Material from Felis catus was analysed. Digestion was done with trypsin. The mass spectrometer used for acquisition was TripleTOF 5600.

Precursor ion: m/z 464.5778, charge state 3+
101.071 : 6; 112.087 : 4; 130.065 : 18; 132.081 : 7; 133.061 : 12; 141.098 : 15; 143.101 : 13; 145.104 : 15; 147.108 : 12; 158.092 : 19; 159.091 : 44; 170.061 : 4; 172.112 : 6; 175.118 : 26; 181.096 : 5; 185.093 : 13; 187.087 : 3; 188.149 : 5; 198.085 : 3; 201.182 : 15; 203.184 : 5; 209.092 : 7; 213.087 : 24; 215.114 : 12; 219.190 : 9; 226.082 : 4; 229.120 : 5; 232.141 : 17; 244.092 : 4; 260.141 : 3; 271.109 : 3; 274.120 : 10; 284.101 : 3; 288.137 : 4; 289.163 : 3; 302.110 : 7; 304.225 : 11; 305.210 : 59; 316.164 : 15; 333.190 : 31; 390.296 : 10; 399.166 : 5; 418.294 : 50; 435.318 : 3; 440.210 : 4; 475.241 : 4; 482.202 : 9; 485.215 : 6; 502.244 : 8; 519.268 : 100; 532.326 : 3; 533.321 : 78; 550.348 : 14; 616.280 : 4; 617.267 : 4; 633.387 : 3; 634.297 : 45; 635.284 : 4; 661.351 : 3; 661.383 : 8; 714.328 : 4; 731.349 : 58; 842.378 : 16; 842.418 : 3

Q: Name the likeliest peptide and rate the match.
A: {"(itraq8)-LDQPDWTGR": "near certain, 99%"}

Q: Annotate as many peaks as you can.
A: {"101.071": "imm. Q", "112.087": "imm. R-NH3", "158.092": "y1-NH3", "159.091": "imm. W", "175.118": "y1", "185.093": "internal PD-CO", "213.087": "internal PD", "215.114": "y2-NH3", "232.141": "y2", "244.092": "internal DQ", "260.141": "y4^2", "288.137": "internal WT", "305.210": "tag ion", "316.164": "y3-NH3", "333.190": "y3", "390.296": "a1", "399.166": "internal PDW", "418.294": "b1", "502.244": "y4-NH3", "519.268": "y4", "533.321": "b2", "616.280": "y5-H2O", "617.267": "y5-NH3", "633.387": "a3", "634.297": "y5", "661.383": "b3", "714.328": "y6-NH3", "731.349": "y6", "842.378": "y7-NH3"}